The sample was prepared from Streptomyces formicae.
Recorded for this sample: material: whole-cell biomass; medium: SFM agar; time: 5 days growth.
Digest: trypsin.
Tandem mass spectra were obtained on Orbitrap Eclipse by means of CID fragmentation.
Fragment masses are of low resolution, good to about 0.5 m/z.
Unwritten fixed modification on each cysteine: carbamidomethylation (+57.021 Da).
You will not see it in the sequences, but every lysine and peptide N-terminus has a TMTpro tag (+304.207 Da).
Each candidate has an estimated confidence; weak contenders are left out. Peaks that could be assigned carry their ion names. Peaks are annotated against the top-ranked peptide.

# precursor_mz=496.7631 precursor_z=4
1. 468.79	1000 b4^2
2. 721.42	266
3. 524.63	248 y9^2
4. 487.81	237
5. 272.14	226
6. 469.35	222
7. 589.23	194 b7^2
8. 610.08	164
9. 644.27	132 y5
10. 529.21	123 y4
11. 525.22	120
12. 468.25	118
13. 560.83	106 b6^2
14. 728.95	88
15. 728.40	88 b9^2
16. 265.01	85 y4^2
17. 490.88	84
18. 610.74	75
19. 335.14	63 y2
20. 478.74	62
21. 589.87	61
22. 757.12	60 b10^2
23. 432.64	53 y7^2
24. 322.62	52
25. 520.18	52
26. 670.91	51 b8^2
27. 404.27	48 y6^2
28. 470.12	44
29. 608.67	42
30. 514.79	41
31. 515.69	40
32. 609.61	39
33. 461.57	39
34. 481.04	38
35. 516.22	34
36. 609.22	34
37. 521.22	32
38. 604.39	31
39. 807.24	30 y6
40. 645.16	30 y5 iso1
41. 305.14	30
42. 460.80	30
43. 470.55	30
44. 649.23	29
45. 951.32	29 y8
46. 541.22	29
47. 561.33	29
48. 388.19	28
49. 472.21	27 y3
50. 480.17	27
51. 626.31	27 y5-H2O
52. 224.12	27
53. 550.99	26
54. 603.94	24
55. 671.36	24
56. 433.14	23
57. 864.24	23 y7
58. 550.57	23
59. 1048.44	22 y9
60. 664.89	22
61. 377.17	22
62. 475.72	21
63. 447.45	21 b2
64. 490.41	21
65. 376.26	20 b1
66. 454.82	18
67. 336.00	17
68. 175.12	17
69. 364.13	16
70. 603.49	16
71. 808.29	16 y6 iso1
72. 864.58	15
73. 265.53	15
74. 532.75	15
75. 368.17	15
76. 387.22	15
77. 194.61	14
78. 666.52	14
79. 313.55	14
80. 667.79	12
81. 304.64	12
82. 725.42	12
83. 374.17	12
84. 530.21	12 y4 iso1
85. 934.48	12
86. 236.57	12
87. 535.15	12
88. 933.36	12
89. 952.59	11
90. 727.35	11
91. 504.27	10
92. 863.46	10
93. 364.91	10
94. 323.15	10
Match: AAGKPSGYDGHCR, confident, 99%
Modifications: only the fixed ones; Molecular formula: C72[13C]14H136N22[15N]4O25S; Precursor mass error: -0.4 ppm; Backbone bonds with an ion: 10 of 12; Source protein: Glutamate--tRNA ligase (gltX, A0A291QH24); Neutral mass: 1983.023 Da; Residues whose order the peaks leave open: G3-K4, C12-R13